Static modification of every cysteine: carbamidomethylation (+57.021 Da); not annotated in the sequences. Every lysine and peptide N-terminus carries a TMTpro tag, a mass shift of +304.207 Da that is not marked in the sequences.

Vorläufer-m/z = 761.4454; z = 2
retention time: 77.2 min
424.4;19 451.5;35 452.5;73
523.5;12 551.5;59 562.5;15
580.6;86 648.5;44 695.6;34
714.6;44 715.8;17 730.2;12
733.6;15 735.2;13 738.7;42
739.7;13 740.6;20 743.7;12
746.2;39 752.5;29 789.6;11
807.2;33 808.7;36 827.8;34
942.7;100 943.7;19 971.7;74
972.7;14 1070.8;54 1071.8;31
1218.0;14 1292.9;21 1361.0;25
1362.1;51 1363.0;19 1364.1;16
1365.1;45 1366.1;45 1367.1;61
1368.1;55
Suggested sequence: FVYLDEK
ID confidence: confident
Mods: only the fixed ones
Formula: C60[13C]14H114N10[15N]4O19
Theoretical neutral mass: 1520.8736 Da
Cleavages seen: 6 of 6
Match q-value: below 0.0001
From protein: T-cell leukemia/lymphoma protein 1A (TCL1A, P56279)
Residues: 24-30
Taxon: Homo sapiens
Precursor neutral mass: 1520.876 Da
Stretches of unproven order: none
Assignments:
mz,ion
424.4,a1+
451.5,y1+
452.5,b1+
523.5,a2+
551.5,b2+
562.5,y2-H2O+
580.6,y2+
695.6,y3+
714.6,b3+
715.8,b3+ M+1
752.5,precursor-H2O++
808.7,y4+
827.8,b4+
942.7,b5+
943.7,b5+ M+1
971.7,y5+
972.7,y5+ M+1
1070.8,y6+

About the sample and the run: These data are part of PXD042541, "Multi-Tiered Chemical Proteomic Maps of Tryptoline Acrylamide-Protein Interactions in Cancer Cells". Sample source (organism): Homo sapiens. Sample details: strain: Ramos; material: cells. Proteins were cut into peptides with trypsin. Fragmentation by CID. The fragment scans are low resolution (about ±0.5 m/z).